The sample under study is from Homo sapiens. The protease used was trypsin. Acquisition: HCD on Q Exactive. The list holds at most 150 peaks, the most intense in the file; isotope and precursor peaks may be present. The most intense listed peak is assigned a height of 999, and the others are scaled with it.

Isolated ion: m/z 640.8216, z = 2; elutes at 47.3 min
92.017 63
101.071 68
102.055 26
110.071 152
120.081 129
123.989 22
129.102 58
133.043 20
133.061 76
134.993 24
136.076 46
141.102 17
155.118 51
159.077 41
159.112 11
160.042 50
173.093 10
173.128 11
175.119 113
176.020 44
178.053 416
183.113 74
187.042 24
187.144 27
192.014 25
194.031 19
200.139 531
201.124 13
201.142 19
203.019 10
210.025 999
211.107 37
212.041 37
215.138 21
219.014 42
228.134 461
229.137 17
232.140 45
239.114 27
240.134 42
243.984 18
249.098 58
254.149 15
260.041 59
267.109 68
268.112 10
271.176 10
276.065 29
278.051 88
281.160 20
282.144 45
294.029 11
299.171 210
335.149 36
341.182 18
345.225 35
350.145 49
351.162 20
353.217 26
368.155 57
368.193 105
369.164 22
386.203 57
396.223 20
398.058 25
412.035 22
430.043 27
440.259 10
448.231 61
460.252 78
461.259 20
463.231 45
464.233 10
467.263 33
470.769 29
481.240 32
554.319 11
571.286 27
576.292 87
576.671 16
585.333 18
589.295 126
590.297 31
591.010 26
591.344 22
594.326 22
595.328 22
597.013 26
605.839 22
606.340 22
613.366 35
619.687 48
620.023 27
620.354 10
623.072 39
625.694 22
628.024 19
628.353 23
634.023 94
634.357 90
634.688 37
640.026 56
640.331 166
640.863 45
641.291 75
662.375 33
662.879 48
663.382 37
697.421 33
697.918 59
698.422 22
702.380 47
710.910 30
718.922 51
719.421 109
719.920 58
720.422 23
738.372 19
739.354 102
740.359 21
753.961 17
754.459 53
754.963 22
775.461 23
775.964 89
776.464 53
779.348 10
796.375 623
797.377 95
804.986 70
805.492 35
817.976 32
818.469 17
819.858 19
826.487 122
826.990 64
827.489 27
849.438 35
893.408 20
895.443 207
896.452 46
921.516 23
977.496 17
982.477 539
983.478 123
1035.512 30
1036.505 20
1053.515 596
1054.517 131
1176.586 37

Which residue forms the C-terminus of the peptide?
Arginine, written R.

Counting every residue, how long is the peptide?
It contains 11 residues.

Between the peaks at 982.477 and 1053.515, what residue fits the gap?
The gap is 71.038, which matches alanine (A), residue mass 71.037.

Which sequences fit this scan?
NLASVGYQLC[Carbamidomethyl]R, 0.99

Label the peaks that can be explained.
imm(Q) at 101.07 | imm(C(cam)) at 133.04 | imm(Y) at 136.08 | internal AS at 159.08 | y1 at 175.12 | a2 at 200.14 | a2 iso1 at 201.14 | b2-NH3 at 211.11 | b2 at 228.13 | b2 iso1 at 229.14 | a3 at 271.18 | b3-H2O at 281.16 | b3-NH3 at 282.14 | b3 at 299.17 | y2 at 335.15 | b4-H2O at 368.19 | b4 at 386.20 | y3 at 448.23 | b5-H2O at 467.26 | y4 at 576.29 | y5 at 739.35 | y5 iso1 at 740.36 | y6-NH3 at 779.35 | y6 at 796.38 | y6 iso1 at 797.38 | y7 at 895.44 | y7 iso1 at 896.45 | y8 at 982.48 | y8 iso1 at 983.48 | y9-H2O at 1035.51 | y9 at 1053.52 | y9 iso1 at 1054.52

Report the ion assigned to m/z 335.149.
Peak m/z 335.149 -> y2: the last 2 residues (CR), charge 1+.

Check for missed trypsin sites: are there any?
None present.

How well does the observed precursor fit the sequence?
The computed m/z is 640.8244; the error is therefore -4.4 ppm.

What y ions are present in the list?
y1, y2, y3, y4, y5, y6, y7, y8 and y9.